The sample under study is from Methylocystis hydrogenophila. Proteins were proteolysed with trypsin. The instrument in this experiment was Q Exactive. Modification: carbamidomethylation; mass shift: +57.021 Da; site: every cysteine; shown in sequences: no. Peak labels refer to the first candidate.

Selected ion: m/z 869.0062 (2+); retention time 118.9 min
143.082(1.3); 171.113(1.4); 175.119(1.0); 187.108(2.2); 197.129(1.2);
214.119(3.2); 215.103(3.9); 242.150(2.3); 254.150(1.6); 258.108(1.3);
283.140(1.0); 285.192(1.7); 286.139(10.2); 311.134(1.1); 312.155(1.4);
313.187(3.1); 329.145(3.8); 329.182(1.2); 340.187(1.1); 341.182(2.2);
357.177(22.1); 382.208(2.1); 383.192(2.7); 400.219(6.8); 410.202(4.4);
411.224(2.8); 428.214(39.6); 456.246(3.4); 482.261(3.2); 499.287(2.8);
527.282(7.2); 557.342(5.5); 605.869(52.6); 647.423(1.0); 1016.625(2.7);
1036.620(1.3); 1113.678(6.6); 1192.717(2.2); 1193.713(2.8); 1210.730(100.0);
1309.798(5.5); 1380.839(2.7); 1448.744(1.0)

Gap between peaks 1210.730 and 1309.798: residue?
Gap: 99.068 | Match: valine (V) | Residue mass: 99.068

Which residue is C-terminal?
Arginine, written R.

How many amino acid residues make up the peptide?
18 residues in total.

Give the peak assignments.
143.08 (int. AA) | 171.11 (int. VA) | 175.12 (y1) | 187.11 (a2) | 197.13 (int. VP) | 214.12 (int. AAA) | 215.10 (b2) | 242.15 (int. VAA) | 283.14 (int. PGGA) | 286.14 (b3) | 313.19 (int. VAAA) | 329.18 (a4) | 357.18 (b4) | 400.22 (a5) | 410.20 (b5-H2O) | 428.21 (b5) | 499.29 (a6) | 527.28 (b6) | 557.34 (y11²⁺) | 605.87 (y12²⁺) | 647.42 (y5) | 1016.63 (y10) | 1113.68 (y11) | 1193.71 (y12-NH3) | 1210.73 (y12) | 1309.80 (y13) | 1380.84 (y14)

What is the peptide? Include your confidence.
DVAAAVPPGGAALFLLVR, near certain, 99%